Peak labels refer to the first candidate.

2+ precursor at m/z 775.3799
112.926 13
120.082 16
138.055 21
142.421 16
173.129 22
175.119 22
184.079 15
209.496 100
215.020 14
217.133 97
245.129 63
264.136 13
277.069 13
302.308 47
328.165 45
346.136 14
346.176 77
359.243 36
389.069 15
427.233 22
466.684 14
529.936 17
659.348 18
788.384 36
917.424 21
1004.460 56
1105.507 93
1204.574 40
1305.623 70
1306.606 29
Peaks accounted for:
m/z 175.119: y1
m/z 359.243: y3
m/z 659.348: y6
m/z 788.384: y7
m/z 917.424: y8
m/z 1004.460: y9
m/z 1105.507: y10
m/z 1204.574: y11
m/z 1305.623: y12
m/z 245.129: b2
m/z 346.176: b3
m/z 328.165: b3-H2O
m/z 427.233: b4-H2O
m/z 217.133: a2
m/z 120.082: Imm-F
Candidate: PFTVTSEEANDLAR - confident
PTMs: none | Chemical formula: C66H104N18O25 | Error: +2.1 ppm | Explained intensity: 66% | Bonds covered: 9 of 13 | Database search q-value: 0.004 | Precursor neutral mass: 1548.745 Da | Stretches of unproven order: P1-F2, A9-D11, L12-A13

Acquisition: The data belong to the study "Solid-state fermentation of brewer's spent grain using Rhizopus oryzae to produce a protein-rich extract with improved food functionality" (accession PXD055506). Species in the dataset: Hordeum vulgare and Rhizopus arrhizus. Sample details: treatment: solid-state fermentation with Rhizopus oryzae; material: brewer's spent grain. The digestion used trypsin. Setup: Q Exactive HF, HCD.